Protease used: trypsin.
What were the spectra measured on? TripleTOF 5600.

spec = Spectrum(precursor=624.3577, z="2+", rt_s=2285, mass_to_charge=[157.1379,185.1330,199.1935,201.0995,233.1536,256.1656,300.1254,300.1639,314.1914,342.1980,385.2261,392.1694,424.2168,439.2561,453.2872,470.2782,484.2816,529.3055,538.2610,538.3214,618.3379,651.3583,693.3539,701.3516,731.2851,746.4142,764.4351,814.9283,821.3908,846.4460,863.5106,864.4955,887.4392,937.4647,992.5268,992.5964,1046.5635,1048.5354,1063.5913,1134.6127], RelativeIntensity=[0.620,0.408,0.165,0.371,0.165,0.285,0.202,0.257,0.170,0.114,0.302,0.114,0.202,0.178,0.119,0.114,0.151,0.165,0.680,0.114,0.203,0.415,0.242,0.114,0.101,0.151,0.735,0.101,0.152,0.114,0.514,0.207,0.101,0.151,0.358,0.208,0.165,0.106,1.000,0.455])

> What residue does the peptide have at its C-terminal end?
K = lysine.

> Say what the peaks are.
424.22 → y3+
538.26 → y4+
651.36 → y5+
764.44 → y6+
863.51 → y7+
992.53 → y8+
1063.59 → y9+
1134.61 → y10+
185.13 → b2+
256.17 → b3+
484.28 → b5+
846.45 → y7-NH3+
1046.56 → y9-NH3+
157.14 → a2+

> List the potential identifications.
LAAEVLLNNYK (99%)

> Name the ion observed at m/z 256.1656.
At m/z 256.1656 the ion is b3+, which denotes the first 3 residues (LAA), charge 1+.

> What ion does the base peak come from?
m/z 1063.5913 is labelled y9+, which refers to the last 9 residues (AEVLLNNYK), charge 1+.

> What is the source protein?
ER membrane protein complex subunit 2 (B6TNR5, Zea mays), residues 280 to 290; it is shared, with other genes numbering 2.